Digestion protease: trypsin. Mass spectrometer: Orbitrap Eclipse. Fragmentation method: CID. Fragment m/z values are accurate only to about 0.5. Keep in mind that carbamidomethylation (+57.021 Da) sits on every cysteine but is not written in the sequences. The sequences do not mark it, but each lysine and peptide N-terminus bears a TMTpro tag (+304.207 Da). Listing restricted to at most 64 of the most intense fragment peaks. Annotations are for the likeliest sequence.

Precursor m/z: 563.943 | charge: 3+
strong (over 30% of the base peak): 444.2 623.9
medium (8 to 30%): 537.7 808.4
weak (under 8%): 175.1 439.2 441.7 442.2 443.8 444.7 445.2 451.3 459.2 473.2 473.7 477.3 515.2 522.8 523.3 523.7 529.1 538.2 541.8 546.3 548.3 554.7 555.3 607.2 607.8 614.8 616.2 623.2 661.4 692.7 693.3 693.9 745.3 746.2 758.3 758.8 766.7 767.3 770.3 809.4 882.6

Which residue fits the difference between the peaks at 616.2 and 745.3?
The residue mass of glutamate (E) is 129.0, which matches the gap of 129.1.

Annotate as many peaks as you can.
623.9 → b9 2+
444.2 → y4
537.7 → b7 2+
808.4 → b5
473.2 → b6 2+
477.3 → b2
616.2 → y6
441.7 → y8 2+
745.3 → y7
758.3 → b12 2+
661.4 → b4
607.2 → y11 2+
809.4 → b5 isotope
746.2 → y7 isotope

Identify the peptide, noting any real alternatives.
GDALFHEGDPGDR
Confidence: very strong, 99%
Alternatives: none close

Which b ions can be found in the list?
b2, b4, b5, b6, b7, b9 and b12.

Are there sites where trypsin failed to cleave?
Zero missed sites.